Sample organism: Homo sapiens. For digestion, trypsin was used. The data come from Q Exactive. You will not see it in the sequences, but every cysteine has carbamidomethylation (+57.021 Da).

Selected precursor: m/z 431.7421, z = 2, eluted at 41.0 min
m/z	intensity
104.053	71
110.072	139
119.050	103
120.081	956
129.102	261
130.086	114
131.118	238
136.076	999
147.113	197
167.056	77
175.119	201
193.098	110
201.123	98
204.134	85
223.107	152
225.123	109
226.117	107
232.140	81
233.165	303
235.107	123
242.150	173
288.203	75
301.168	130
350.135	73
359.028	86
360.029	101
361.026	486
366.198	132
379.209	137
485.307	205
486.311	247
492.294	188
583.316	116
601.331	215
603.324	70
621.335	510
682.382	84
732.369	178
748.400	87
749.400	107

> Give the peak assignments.
175.119: y1, 232.140: y2, 379.209: y3, 492.294: y4, 621.335: y5, 749.400: y6, 242.150: b2, 603.324: y5-H2O, 732.369: y6-NH3, 366.198: y6-H2O^2, 225.123: b2-NH3, 120.081: F immonium

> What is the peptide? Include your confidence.
1. LQELFGR: 99%

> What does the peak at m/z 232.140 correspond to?
You are looking at y2 at m/z 232.140, which corresponds to the last 2 residues (GR), charge 1+.